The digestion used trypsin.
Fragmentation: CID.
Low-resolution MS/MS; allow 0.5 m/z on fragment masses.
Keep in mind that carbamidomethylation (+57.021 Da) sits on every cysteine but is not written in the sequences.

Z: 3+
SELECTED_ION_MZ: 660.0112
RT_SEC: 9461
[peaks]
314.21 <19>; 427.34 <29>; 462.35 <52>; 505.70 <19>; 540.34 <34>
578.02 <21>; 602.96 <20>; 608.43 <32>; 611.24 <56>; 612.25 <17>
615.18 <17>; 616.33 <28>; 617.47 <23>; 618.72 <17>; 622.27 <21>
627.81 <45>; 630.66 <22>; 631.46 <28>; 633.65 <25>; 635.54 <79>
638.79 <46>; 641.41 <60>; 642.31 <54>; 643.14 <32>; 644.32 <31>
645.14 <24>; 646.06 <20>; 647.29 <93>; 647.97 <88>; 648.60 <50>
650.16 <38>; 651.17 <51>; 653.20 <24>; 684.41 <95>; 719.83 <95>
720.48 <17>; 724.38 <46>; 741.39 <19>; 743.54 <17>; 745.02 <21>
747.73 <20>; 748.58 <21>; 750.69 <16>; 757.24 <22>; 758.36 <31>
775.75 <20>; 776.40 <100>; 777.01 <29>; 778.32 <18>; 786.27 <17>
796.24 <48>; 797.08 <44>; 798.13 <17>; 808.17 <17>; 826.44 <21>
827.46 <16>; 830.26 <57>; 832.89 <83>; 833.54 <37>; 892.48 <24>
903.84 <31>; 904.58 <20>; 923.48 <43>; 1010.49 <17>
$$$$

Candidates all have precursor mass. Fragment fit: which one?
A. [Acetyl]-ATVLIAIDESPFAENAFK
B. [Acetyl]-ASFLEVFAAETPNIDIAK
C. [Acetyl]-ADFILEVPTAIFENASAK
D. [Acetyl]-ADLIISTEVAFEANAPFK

Choice A, [Acetyl]-ATVLIAIDESPFAENAFK.

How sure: 99%
Marked peaks: 314.21: b3; 427.34: b4; 505.70: y9^2+; 540.34: b5; 608.43: y5; 611.24: b6; 612.25: b6 M+1; 627.81: y11^2+; 650.16: b12^2+; 684.41: y12^2+; 719.83: y13^2+; 724.38: b7; 741.39: b14-18^2+; 750.69: b14^2+; 776.40: y14^2+; 826.44: y7; 832.89: y15^2+; 923.48: y8; 1010.49: y9